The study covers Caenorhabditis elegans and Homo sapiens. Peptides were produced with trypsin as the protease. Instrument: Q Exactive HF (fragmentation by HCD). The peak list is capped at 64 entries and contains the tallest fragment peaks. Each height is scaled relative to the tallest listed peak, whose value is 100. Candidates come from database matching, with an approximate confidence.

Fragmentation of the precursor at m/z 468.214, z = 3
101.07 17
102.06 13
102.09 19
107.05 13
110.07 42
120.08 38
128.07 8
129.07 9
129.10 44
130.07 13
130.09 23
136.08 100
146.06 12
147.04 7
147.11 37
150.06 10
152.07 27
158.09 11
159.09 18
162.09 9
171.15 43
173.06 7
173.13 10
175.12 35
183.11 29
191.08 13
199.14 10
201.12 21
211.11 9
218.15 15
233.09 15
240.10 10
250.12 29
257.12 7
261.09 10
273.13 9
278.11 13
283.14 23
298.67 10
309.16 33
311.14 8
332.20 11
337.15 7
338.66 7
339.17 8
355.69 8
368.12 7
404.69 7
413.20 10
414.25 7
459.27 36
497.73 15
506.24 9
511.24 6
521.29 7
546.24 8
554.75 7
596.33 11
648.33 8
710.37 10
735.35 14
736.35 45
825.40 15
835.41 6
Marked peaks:
m/z 136.08: immonium Y
m/z 110.07: immonium H
m/z 459.27: y4
m/z 175.12: y1
m/z 250.12: a2
m/z 159.09: immonium W
m/z 101.07: immonium Q
m/z 825.40: y7
m/z 497.73: y8-NH3²⁺
m/z 278.11: b2
m/z 596.33: y5
m/z 158.09: y1-NH3
m/z 261.09: b2-NH3
m/z 413.20: y7²⁺
m/z 298.67: y5²⁺
m/z 710.37: y6
m/z 506.24: y8²⁺
m/z 355.69: y6²⁺
m/z 404.69: y7-NH3²⁺
m/z 554.75: y9-NH3²⁺
ID: NYNWDNHGQVR
Posterior probability: 99%
Mods: none; Chemical formula: C60H83N21O19; Calculated mass: 1401.6174 Da; Intensity explained: 38%; Backbone bonds with an ion: 7 of 10; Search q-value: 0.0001; Protein match: CX domain-containing protein (pqn-83, Q9U2K1); Position in protein: 172-182; Precursor neutral mass: 1401.620 Da; Residues the ladder does not order: N1-Y2, G8-V10